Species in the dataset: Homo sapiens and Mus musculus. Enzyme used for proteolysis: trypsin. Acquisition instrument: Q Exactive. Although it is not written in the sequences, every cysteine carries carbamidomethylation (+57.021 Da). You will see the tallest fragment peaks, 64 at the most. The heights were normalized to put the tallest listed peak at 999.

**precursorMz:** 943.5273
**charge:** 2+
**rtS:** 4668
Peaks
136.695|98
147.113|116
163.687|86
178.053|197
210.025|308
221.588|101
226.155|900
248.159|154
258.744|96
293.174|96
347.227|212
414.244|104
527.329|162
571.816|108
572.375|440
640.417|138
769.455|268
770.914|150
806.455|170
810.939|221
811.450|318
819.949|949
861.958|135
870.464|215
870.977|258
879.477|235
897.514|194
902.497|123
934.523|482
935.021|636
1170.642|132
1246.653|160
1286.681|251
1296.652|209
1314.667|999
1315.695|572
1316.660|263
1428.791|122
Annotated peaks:
147.11	y1
248.16	y2
347.23	y3
572.38	y5
902.50	y8
1246.65	y11
414.24	b4
527.33	b5
640.42	b6
769.46	b7
897.51	b8
1170.64	b10
1314.67	b12
819.95	b15 2+
870.46	b16 2+
1296.65	b12-H2O
810.94	b15-H2O 2+
811.45	b15-NH3 2+
861.96	b16-NH3 2+
1286.68	a12
934.52	precursor-H2O 2+
935.02	precursor-NH3 2+
226.16	int PK
Suggested sequence: GRTVIIEQSWGSPKVTK
Conf.: very strong, 99%
Alternatives: n/a
Explained intensity: 72% | Cleavages seen: 11 of 16 | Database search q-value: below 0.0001 | Measured neutral mass: 1885.040 Da